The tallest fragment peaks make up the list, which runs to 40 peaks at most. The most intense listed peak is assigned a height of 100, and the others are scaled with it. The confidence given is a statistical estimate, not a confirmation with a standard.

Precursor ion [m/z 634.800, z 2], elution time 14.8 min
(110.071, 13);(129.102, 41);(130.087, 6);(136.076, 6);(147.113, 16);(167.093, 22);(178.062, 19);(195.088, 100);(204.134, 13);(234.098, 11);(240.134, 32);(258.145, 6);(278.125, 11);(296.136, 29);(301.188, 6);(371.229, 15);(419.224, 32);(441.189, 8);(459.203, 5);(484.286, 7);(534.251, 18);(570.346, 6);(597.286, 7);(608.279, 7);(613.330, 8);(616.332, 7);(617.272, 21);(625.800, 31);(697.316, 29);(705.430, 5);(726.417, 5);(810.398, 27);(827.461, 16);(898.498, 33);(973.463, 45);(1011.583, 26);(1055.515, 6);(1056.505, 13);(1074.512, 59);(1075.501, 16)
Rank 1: GHTYLYDGGTGK
Probability: 0.99
Competing matches: none in contention
Calculated monoisotopic mass: 1267.5833 Da
Cleavages seen: 8 of 11
Source protein: DNA-directed RNA polymerase subunit beta (rpoB, F0RA30)
Position in protein: 1136-1147
Termini: one end was not made by the enzyme
Stretches of unproven order: G1-H2, G8-T10
Ions assigned: 195.088 b2, 1074.512 y10, 973.463 y9, 129.102 y1-H2O, 419.224 y5, 625.800 precursor-H2O(2+), 296.136 b3, 697.316 y7, 810.398 y8, 167.093 a2, 534.251 y6, 147.113 y1, 1056.505 y10-H2O, 204.134 y2, 110.071 imm. H, 278.125 b3-H2O, 441.189 b4-H2O, 597.286 y11-H2O(2+), 136.076 imm. Y, 130.087 y1-NH3, 459.203 b4

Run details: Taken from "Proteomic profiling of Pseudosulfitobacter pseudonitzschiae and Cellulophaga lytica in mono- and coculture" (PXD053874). The study covers Cellulophaga lytica and Pseudosulfitobacter pseudonitzschiae. Sample details: material: cells from agar colonies; medium: RMAR agar (1.2% agar). The digest was prepared with trypsin. The instrument in this experiment was Orbitrap Exploris 480; ions were fragmented by HCD.